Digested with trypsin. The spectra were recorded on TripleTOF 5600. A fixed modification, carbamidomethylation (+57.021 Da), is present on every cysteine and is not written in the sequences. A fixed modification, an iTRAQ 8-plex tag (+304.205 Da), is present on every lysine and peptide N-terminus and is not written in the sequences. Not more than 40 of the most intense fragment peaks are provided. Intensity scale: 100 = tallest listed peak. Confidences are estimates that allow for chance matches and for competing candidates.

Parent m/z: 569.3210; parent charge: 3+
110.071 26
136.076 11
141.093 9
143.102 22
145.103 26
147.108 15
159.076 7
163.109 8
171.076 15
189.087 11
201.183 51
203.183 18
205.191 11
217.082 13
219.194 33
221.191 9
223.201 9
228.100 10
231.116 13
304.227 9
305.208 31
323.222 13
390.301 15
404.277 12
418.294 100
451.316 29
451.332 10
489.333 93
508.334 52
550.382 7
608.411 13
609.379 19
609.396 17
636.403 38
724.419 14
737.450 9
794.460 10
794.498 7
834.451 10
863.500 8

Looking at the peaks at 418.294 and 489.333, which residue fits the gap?
Measured gap 71.039 versus residue mass 71.037: a match to alanine (A).

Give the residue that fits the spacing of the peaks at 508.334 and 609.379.
Spacing 101.045 -> threonine (T), residue mass 101.048.

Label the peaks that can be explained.
159.076 (internal TG), 171.076 (internal ST-H2O), 189.087 (internal ST), 217.082 (internal TD), 390.301 (a(1)), 418.294 (b(1)), 451.316 (y(1)), 489.333 (b(2)), 508.334 (y(2)), 608.411 (a(3)), 609.379 (y(3)), 636.403 (b(3)), 724.419 (y(4)), 737.450 (b(4)), 794.460 (b(5)), 863.500 (b(6)-H2O)

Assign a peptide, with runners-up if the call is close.
LAFTGSTDTGK (confidence 99%)